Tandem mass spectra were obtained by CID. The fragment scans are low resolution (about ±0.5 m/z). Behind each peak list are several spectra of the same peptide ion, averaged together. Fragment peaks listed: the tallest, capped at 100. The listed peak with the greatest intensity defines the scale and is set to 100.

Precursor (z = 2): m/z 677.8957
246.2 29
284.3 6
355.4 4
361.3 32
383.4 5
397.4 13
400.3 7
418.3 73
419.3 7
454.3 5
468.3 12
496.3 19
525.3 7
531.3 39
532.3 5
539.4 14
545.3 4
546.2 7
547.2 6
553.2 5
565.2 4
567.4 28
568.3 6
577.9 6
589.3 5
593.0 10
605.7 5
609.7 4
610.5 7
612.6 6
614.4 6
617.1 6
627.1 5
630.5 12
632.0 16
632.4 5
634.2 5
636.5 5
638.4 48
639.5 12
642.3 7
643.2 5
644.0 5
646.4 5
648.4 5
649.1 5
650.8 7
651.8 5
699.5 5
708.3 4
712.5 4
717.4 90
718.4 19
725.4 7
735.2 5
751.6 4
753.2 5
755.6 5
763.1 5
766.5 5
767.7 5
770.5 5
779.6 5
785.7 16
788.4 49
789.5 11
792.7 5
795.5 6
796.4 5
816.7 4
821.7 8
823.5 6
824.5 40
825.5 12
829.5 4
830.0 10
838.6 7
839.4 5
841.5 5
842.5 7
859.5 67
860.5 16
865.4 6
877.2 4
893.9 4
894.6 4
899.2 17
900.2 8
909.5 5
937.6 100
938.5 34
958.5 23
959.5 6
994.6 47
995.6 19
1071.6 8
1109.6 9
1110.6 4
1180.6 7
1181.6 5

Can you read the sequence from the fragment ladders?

At charge 2+, a precursor m/z of 677.8957 gives a neutral mass of 1353.777 Da.

y ladder, read from the C-terminal end, beginning with water plus a proton (19.018):
y2 246.2: +227.2 = possibly A + R, or K/Q + V, or L/I + N
y3 361.3: +115.1 = D
y4 418.3: +57.0 = G
y5 531.3: +113.0 = L/I
y6 717.4: +186.1 = W
y7 788.4: +71.0 = A
y8 859.5: +71.1 = A
y9 958.5: +99.0 = V
y10 1071.6: +113.1 = L/I
Gap between the last y ion and the whole peptide (MH+): 283.2 = possibly P + W

b series read N-terminus first; origin at a proton (1.007):
b 284.3: +283.3 = possibly P + W
b 397.4: +113.1 = L/I
b 496.3: +98.9 = V
b 567.4: +71.1 = A
b 638.4: +71.0 = A
b 824.5: +186.1 = W
b 937.6: +113.1 = L/I
b 994.6: +57.0 = G
b 1109.6: +115.0 = D
b 1180.6: +71.0 = A
Whole peptide (MH+, less water) minus the last b ion: 156.2 = R

Together the steps give [283.3]LVAAWLGDAR, with each open stretch written as its mass. Leu and Ile weigh the same, so both are written L.

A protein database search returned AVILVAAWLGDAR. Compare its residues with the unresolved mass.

283.3: AVI, 283.190 by calculation
Total: 1353.777 Da calculated, 1353.777 Da from the precursor.

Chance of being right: 99%
Ions assigned: 246.2 (y2), 361.3 (y3), 418.3 (y4), 531.3 (y5), 717.4 (y6), 788.4 (y7), 859.5 (y8), 958.5 (y9), 1071.6 (y10), 593.0 (y11(2+)), 284.3 (b3), 397.4 (b4), 496.3 (b5), 567.4 (b6), 638.4 (b7), 824.5 (b8), 937.6 (b9), 994.6 (b10), 1109.6 (b11), 1180.6 (b12), 400.3 (y4-H2O), 770.5 (y7-H2O), 841.5 (y8-H2O), 468.3 (a5), 539.4 (a6), 419.3 (y4+i), 532.3 (y5+i), 568.3 (b6+i), 639.5 (b7+i), 718.4 (y6+i), 789.5 (y7+i), 825.5 (b8+i), 860.5 (y8+i), 938.5 (b9+i), 959.5 (y9+i), 995.6 (b10+i), 1110.6 (b11+i), 1181.6 (b12+i)